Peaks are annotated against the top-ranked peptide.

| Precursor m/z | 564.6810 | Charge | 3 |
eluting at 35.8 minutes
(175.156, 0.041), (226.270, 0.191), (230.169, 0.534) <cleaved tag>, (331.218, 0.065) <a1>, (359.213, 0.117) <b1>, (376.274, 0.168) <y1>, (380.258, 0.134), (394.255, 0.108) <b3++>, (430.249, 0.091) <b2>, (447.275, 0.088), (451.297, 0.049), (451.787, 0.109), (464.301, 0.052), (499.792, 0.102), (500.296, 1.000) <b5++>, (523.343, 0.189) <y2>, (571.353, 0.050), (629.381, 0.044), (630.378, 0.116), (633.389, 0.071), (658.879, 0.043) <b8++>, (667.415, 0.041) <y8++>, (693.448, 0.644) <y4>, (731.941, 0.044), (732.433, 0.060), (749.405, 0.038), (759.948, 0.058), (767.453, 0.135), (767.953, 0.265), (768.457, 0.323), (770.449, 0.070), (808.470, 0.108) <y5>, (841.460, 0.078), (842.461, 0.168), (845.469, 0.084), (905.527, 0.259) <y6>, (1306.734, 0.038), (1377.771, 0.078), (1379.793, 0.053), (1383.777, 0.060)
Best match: [TMT6plex]-EAK[TMT6plex]PN[Deamidated]GIFK[TMT6plex]
How sure: 99%
PTMs: a TMT 6/10/11-plex tag on the N-terminus, a TMT 6/10/11-plex tag on K3, deamidation on N5 and a TMT 6/10/11-plex tag on K9 | Formula: C70[13C]12H133N14[15N]3O20 | Backbone bonds with an ion: 7 of 8 | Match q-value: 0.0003 | Protein: Epidermal growth factor receptor (EGFR, P00533) | Residues: 1180-1188 | Protein's organism: Homo sapiens | Stretches of unproven order: G6-I7

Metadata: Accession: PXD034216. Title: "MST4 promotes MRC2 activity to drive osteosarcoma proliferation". Species sampled: Homo sapiens. Sample details: strain: SaOS-2; material: osteosarcoma cells; tmt mix: MST4 overexpression and empty vector control, three replicates each. Protein cleavage by trypsin. The measurements used Orbitrap Fusion as the mass spectrometer and HCD for fragmentation.